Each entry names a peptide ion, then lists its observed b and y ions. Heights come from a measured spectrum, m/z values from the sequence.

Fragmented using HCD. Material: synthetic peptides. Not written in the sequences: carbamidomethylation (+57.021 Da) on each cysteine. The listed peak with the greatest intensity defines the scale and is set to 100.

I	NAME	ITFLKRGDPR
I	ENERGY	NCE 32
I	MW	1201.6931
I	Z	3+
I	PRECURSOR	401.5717
peak_mz | Relative (%) | label
---: | ---: | ---:
175.119 | 17.8 | y1+
215.139 | 5.4 | b2+
272.172 | 100.0 | y2+
300.664 | 0.5 | y5++
362.207 | 0.3 | b3+
364.712 | 1.0 | y6++
421.254 | 2.4 | y7++
444.220 | 0.9 | y4+
466.272 | 0.4 | b8++
494.788 | 5.9 | y8++
545.312 | 8.9 | y9++
600.321 | 0.5 | y5+
//

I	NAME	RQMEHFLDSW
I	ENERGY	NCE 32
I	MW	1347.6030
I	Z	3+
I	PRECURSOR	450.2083
peak_mz | Relative (%) | label
---: | ---: | ---:
205.097 | 34.4 | y1+
285.167 | 3.7 | b2+
292.129 | 5.5 | y2+
341.658 | 100.0 | b5++
415.192 | 35.0 | b6++
416.207 | 8.2 | b3+
471.734 | 8.3 | b7++
529.248 | 41.7 | b8++
545.250 | 59.8 | b4+
572.764 | 3.9 | b9++
682.309 | 69.9 | b5+
829.377 | 9.3 | b6+
//

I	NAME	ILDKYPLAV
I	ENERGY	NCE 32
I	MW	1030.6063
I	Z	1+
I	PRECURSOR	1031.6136
peak_mz | Relative (%) | label
---: | ---: | ---:
189.123 | 1.0 | y2+
227.175 | 10.5 | b2+
302.207 | 1.7 | y3+
342.202 | 12.9 | b3+
399.260 | 24.5 | y4+
470.297 | 28.2 | b4+
562.324 | 15.1 | y5+
633.361 | 100.0 | b5+
690.419 | 3.7 | y6+
730.413 | 7.9 | b6+
805.445 | 1.9 | y7+
843.497 | 6.9 | b7+
914.535 | 11.0 | b8+
//

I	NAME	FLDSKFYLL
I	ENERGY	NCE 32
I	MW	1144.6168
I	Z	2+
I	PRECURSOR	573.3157
peak_mz | Relative (%) | label
---: | ---: | ---:
132.102 | 70.0 | y1+
245.186 | 34.3 | y2+
261.160 | 61.3 | b2+
376.187 | 19.6 | b3+
463.219 | 8.1 | b4+
591.314 | 25.5 | b5+
683.413 | 12.3 | y5+
738.382 | 31.6 | b6+
770.445 | 28.6 | y6+
885.472 | 100.0 | y7+
901.445 | 61.2 | b7+
998.556 | 19.0 | y8+
1014.529 | 14.3 | b8+
//

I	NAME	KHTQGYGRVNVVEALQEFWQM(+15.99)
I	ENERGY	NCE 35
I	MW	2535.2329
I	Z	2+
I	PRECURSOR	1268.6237
peak_mz | Relative (%) | label
---: | ---: | ---:
166.053 | 15.3 | y1+
266.161 | 63.5 | b2+
294.112 | 100.0 | y2+
367.209 | 13.1 | b3+
480.191 | 77.6 | y3+
495.267 | 7.8 | b4+
552.289 | 5.1 | b5+
627.260 | 34.7 | y4+
670.365 | 10.2 | b12++
715.352 | 8.5 | b6+
734.886 | 10.7 | b13++
770.405 | 30.2 | b14++
772.374 | 7.7 | b7+
826.947 | 29.4 | b15++
882.941 | 14.8 | y14++
884.361 | 5.5 | y6+
890.976 | 25.1 | b16++
928.475 | 11.9 | b8+
955.498 | 38.2 | b17++
1027.543 | 5.6 | b9+
1029.032 | 22.5 | b18++
1122.071 | 13.2 | b19++
1240.655 | 11.2 | b11+
1339.723 | 13.2 | b12+
1468.766 | 7.8 | b13+
//

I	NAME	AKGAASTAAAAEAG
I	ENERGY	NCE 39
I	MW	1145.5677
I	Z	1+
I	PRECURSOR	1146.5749
peak_mz | Relative (%) | label
---: | ---: | ---:
200.139 | 52.2 | b2+
257.161 | 49.2 | b3+
328.198 | 100.0 | b4+
399.235 | 67.4 | b5+
486.267 | 35.1 | b6+
587.315 | 33.8 | b7+
658.352 | 43.3 | b8+
729.389 | 36.2 | b9+
//

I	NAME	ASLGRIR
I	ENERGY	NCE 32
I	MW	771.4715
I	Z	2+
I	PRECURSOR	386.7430
peak_mz | Relative (%) | label
---: | ---: | ---:
159.076 | 39.3 | b2+
175.119 | 100.0 | y1+
251.166 | 7.8 | y4++
288.203 | 9.1 | y2+
307.708 | 38.0 | y5++
351.224 | 61.3 | y6++
485.283 | 42.1 | b5+
501.326 | 10.9 | y4+
614.410 | 10.9 | y5+
//

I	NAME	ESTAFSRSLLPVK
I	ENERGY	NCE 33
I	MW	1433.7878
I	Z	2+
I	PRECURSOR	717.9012
peak_mz | Relative (%) | label
---: | ---: | ---:
147.113 | 36.4 | y1+
217.082 | 1.3 | b2+
246.181 | 9.2 | y2+
318.130 | 3.3 | b3+
343.234 | 81.3 | y3+
389.167 | 0.9 | b4+
433.704 | 1.5 | b8++
456.318 | 6.4 | y4+
490.246 | 1.2 | b9++
546.788 | 3.2 | b10++
559.340 | 1.4 | y10++
595.314 | 3.9 | b11++
609.864 | 6.5 | y11++
653.380 | 8.9 | y12++
779.368 | 2.9 | b7+
866.400 | 6.3 | b8+
899.567 | 8.0 | y8+
979.484 | 25.4 | b9+
1092.568 | 100.0 | b10+
1117.673 | 7.6 | y10+
1189.621 | 1.1 | b11+
1218.720 | 4.4 | y11+
1288.690 | 17.8 | b12+
//

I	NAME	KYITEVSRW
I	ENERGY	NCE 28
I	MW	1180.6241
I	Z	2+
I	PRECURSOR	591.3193
peak_mz | Relative (%) | label
---: | ---: | ---:
205.097 | 4.7 | y1+
274.153 | 10.2 | y4++
292.166 | 36.5 | b2+
361.198 | 3.2 | y2+
405.250 | 35.6 | b3+
445.740 | 1.0 | y7++
448.230 | 14.9 | y3+
489.274 | 23.1 | b8++
506.297 | 6.8 | b4+
527.272 | 2.0 | y8++
547.299 | 24.9 | y4+
635.340 | 6.5 | b5+
676.341 | 26.1 | y5+
734.408 | 4.3 | b6+
777.389 | 88.5 | y6+
821.440 | 1.0 | b7+
890.473 | 100.0 | y7+
977.541 | 0.9 | b8+
1053.536 | 80.5 | y8+
//